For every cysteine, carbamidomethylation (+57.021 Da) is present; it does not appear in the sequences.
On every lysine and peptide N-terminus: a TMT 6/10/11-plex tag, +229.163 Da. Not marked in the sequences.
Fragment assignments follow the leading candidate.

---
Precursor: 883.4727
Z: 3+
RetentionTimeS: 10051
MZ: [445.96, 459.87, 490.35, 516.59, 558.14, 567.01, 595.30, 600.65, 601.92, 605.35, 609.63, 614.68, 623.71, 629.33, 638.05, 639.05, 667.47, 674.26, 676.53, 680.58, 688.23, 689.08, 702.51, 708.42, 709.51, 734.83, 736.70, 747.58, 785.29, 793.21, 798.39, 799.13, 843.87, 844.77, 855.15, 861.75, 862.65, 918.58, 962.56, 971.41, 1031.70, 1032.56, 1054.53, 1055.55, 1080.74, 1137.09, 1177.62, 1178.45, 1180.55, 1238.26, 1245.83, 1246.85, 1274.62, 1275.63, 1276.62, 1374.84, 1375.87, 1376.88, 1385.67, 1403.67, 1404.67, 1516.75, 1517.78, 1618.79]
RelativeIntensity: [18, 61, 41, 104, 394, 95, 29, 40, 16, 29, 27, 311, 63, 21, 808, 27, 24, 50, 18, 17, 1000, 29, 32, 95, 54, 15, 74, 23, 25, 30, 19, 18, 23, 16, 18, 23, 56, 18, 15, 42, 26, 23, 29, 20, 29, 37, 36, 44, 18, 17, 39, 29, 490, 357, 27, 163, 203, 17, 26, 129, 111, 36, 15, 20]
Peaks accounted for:
- y4, 490.35
- y5, 605.35
- y11, 1177.62
- y12, 1274.62
- y12^2+, 638.05
- y13, 1403.67
- y13^2+, 702.51
- y14, 1516.75
- b3, 595.30
- b4, 708.42
- b6, 918.58
- b6^2+, 459.87
- b7, 1031.70
- b7^2+, 516.59
- b8^2+, 567.01
- b9, 1245.83
- b10, 1374.84
- b10^2+, 688.23
- b11^2+, 736.70
- b12^2+, 785.29
- y13-H2O, 1385.67
- b4 isotope, 709.51
- b9 isotope, 1246.85
- y12 isotope, 1275.63
- y13 isotope, 1404.67
- y14 isotope, 1517.78
Likeliest peptide: VEHLPLLTIEPPSDSSVDLSDR
Probability: 99%
Molecular formula: C113[13C]4H191N28[15N]O40
Calculated monoisotopic mass: 2647.3908 Da
Mass error: +2.1 ppm
Explained intensity: 68%
Bond coverage: 11 of 21
Protein match: IQ motif and SEC7 domain-containing protein 1 (IQSEC1, Q6DN90)
Location: 374-395
Protein's organism: Homo sapiens
Residues the ladder does not order: V1-H3, P5-L6, S13-V17, L19-R22

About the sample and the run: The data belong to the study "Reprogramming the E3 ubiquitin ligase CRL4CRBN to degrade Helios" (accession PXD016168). The sample was sourced from Homo sapiens. Recorded for this sample: run type: fraction series; strain: Jurkat; material: cells; health: T-cell acute lymphoblastic leukemia cell line; time: 4 hours; tmt channels: vehicle (DMSO) x3, ALV1 1 µM, ALV2 1 µM; fraction: 10. The peptides come from proteins digested with trypsin. These are CID spectra acquired on Orbitrap Fusion Lumos. Low-resolution MS/MS; allow 0.5 m/z on fragment masses.